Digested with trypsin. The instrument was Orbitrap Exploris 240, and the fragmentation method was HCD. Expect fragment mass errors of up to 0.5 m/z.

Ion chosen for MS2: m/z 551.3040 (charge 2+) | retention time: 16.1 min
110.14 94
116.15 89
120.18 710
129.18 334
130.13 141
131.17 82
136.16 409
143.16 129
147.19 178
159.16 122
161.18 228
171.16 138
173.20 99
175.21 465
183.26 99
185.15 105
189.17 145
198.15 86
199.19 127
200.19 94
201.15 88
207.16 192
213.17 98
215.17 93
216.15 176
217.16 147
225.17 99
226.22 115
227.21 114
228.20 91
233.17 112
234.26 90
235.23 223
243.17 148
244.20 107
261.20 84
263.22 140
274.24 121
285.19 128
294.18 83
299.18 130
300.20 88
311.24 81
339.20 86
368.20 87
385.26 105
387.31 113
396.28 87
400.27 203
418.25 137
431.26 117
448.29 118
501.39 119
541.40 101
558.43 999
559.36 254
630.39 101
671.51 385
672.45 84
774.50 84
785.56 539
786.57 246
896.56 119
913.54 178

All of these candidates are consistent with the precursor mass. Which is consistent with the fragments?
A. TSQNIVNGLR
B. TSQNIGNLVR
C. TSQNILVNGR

Option B: TSQNIGNLVR.

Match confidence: 0.99
Assignments: y1 at 175.21, y2 at 274.24, y3 at 387.31, y4 at 501.39, y5 at 558.43, y6 at 671.51, y7 at 785.56, y8 at 913.54, b2 at 189.17, b4 at 431.26, y5-NH3 at 541.40, y8-NH3 at 896.56, b2-H2O at 171.16, b3-H2O at 299.18, a2 at 161.18, y5 iso1 at 559.36, y6 iso1 at 672.45, y7 iso1 at 786.57